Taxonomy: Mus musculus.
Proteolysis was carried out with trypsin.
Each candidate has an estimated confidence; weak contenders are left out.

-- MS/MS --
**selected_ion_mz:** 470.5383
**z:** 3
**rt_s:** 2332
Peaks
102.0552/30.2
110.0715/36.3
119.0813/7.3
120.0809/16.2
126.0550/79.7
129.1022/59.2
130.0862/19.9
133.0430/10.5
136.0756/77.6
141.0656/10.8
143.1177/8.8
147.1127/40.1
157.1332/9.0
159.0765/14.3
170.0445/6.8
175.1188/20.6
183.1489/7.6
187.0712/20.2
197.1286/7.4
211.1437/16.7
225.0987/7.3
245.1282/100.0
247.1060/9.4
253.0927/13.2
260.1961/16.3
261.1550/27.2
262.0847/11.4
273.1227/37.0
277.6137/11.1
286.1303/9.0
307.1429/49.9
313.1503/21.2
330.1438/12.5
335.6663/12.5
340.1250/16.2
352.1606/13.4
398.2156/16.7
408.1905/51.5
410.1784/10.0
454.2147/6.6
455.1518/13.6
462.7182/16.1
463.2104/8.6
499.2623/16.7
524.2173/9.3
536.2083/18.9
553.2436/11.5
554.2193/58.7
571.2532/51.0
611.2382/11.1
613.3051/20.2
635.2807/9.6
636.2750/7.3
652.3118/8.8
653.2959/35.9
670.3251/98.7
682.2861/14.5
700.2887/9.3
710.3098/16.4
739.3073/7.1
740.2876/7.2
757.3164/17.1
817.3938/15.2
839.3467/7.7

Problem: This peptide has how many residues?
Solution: Residues: 12.

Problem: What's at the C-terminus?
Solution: Lysine, i.e. K.

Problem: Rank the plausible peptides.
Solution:
  VDHSDVGEYTC[+57.0215]K [99%]

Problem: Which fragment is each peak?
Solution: imm. E at 102.0552, imm. H at 110.0715, y1-H2O at 129.1022, y1-NH3 at 130.0862, imm. C(cam) at 133.0430, imm. Y at 136.0756, y1 at 147.1127, b5^2 at 277.6137, y4^2 at 286.1303, y2 at 307.1429, internal DHS at 340.1250, b3 at 352.1606, y3 at 408.1905, internal DHSD at 455.1518, b5-H2O at 536.2083, y4-H2O at 553.2436, b5 at 554.2193, y4 at 571.2532, b6-H2O at 635.2807, y5-H2O at 682.2861, y5 at 700.2887, b7 at 710.3098, y6-H2O at 739.3073, y6-NH3 at 740.2876, y6 at 757.3164, b8 at 839.3467

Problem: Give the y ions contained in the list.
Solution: y1, y2, y3, y4, y5 and y6.

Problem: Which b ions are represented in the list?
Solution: b3, b5, b7 and b8.